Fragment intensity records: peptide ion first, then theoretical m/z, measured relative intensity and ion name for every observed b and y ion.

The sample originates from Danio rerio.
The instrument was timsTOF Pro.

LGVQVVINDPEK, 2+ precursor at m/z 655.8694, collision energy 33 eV
270.181: 463 "b3"
373.208: 418 "y3"
398.240: 271 "b4"
488.235: 232 "y4"
497.308: 288 "b5"
596.377: 254 "b6"
602.278: 299 "y5"
709.461: 277 "b7"
715.362: 542 "y6"
814.430: 1000 "y7"
913.499: 429 "y8"
1041.557: 186 "y9"
1140.626: 147 "y10"
1197.647: 107 "y11"

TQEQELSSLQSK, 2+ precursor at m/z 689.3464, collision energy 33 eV
230.114: 719 "b2"
234.145: 74 "y2"
359.156: 918 "b3"
362.203: 504 "y3"
475.287: 682 "y4"
487.215: 1000 "b4"
562.320: 541 "y5"
616.257: 437 "b5"
649.352: 533 "y6"
729.341: 326 "b6"
762.436: 689 "y7"
816.373: 363 "b7"
891.478: 496 "y8"
903.405: 148 "b8"
1016.490: 244 "b9"
1019.537: 407 "y9"
1148.579: 200 "y10"
1276.638: 348 "y11"

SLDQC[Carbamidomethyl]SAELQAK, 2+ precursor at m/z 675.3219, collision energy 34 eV
218.150: 391 "y2"
316.150: 348 "b3"
346.208: 493 "y3"
444.209: 565 "b4"
459.293: 783 "y4"
588.335: 841 "y5"
604.240: 449 "b5"
659.372: 725 "y6"
691.272: 174 "b6"
746.404: 1000 "y7"
762.309: 449 "b7"
891.351: 348 "b8"
906.435: 522 "y8"
1034.494: 681 "y9"
1132.494: 130 "b10"
1149.521: 290 "y10"

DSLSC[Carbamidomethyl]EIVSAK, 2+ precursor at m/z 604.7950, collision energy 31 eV
218.150: 279 "y2"
305.182: 303 "y3"
316.150: 213 "b3"
403.182: 242 "b4"
404.250: 291 "y4"
517.334: 225 "y5"
563.213: 53 "b5"
646.377: 574 "y6"
692.256: 131 "b6"
805.340: 49 "b7"
806.408: 717 "y7"
893.440: 1000 "y8"
904.408: 98 "b8"
991.440: 82 "b9"
1006.524: 209 "y9"
1093.556: 37 "y10"

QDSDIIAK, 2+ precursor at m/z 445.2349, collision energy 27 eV
218.150: 426 "y2"
244.093: 672 "b2"
331.234: 754 "y3"
444.318: 410 "y4"
446.152: 606 "b4"
559.236: 672 "b5"
559.345: 524 "y5"
646.377: 656 "y6"
672.320: 361 "b6"
743.357: 148 "b7"
761.404: 1000 "y7"

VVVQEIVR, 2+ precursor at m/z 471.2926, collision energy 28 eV
199.144: 53 "b2"
274.187: 38 "y2"
298.213: 76 "b3"
387.271: 389 "y3"
516.314: 328 "y4"
555.314: 89 "b5"
644.373: 571 "y5"
668.398: 74 "b6"
743.441: 1000 "y6"
842.509: 284 "y7"

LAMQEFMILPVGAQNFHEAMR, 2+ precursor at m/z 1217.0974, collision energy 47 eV
306.159: 106 "y2"
377.197: 586 "y3"
444.228: 356 "b4"
506.239: 183 "y4"
573.270: 404 "b5"
643.298: 365 "y5"
720.339: 221 "b6"
790.366: 567 "y6"
851.379: 461 "b7"
904.409: 423 "y7"
964.463: 279 "b8"
1032.468: 87 "y8"
1077.547: 1000 "b9"
1103.505: 87 "y9"
1160.527: 260 "y10"
1356.648: 481 "y12"
1469.732: 346 "y13"

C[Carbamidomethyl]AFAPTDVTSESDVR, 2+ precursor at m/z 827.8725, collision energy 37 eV
232.075: 213 "b2"
379.143: 1000 "b3"
450.181: 384 "b4"
476.246: 55 "y4"
547.233: 305 "b5"
605.289: 207 "y5"
648.281: 226 "b6"
692.321: 244 "y6"
793.369: 79 "y7"
862.376: 146 "b8"
892.437: 335 "y8"
1007.464: 128 "y9"
1205.564: 354 "y11"
1276.602: 85 "y12"
1423.670: 110 "y13"

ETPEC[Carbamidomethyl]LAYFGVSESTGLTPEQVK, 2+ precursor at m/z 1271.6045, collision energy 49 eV
246.181: 245 "y2"
374.240: 203 "y3"
457.193: 312 "b4"
503.282: 167 "y4"
600.335: 1000 "y5"
617.224: 141 "b5"
701.383: 797 "y6"
730.308: 380 "b6"
801.345: 203 "b7"
814.467: 47 "y7"
871.488: 208 "y8"
964.408: 380 "b8"
972.536: 208 "y9"
1059.568: 68 "y10"
1111.476: 438 "b9"
1168.498: 135 "b10"
1188.611: 104 "y11"
1267.566: 130 "b11"
1275.643: 193 "y12"
1354.598: 52 "b12"
1374.711: 47 "y13"
1431.733: 250 "y14"
1483.641: 177 "b13"
1578.801: 47 "y15"

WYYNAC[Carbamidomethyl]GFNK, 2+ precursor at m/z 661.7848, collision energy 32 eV
261.156: 492 "y2"
350.150: 754 "b2"
408.224: 523 "y3"
465.246: 631 "y4"
513.213: 246 "b3"
625.276: 900 "y5"
627.256: 369 "b4"
696.313: 700 "y6"
698.293: 146 "b5"
810.356: 877 "y7"
973.420: 1000 "y8"
1136.483: 315 "y9"
1176.457: 292 "b9"

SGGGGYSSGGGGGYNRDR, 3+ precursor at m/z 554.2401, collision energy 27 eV
202.082: 148 "b3"
316.125: 233 "b5"
390.691: 164 "y6++"
419.202: 155 "y7++"
447.712: 130 "y8++"
476.223: 358 "y9++"
479.188: 73 "b6"
504.734: 318 "y10++"
548.250: 1000 "y11++"
591.766: 854 "y12++"
673.298: 227 "y13++"
701.808: 442 "y14++"
710.274: 33 "b9"
723.353: 39 "y5"
730.319: 203 "y15++"
758.830: 488 "y16++"
780.375: 67 "y6"
787.341: 206 "y17++"
894.418: 42 "y8"
1008.461: 36 "y10"
1095.493: 27 "y11"

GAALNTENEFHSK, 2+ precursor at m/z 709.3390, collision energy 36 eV
371.204: 1000 "y3"
518.272: 958 "y4"
647.315: 277 "y5"
761.358: 979 "y6"
890.400: 234 "y7"
991.448: 213 "y8"
1105.491: 447 "y9"

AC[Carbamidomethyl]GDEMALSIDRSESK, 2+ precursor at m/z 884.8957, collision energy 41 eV
232.075: 182 "b2"
234.145: 1000 "y2"
404.123: 485 "b4"
450.219: 424 "y4"
606.321: 545 "y5"
735.244: 606 "b7"
834.432: 773 "y7"
848.328: 758 "b8"
921.464: 394 "y8"
1034.548: 151 "y9"
1105.585: 151 "y10"
1236.625: 288 "y11"

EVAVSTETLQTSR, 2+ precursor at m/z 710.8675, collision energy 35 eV
229.118: 139 "b2"
262.151: 116 "y2"
300.155: 1000 "b3"
363.199: 286 "y3"
399.224: 100 "b4"
486.256: 125 "b5"
491.257: 155 "y4"
587.304: 147 "b6"
604.341: 120 "y5"
705.389: 80 "y6"
716.346: 57 "b7"
817.394: 49 "b8"
834.432: 86 "y7"
935.479: 216 "y8"
1022.511: 84 "y9"
1121.580: 24 "y10"
1192.617: 65 "y11"
1291.685: 20 "y12"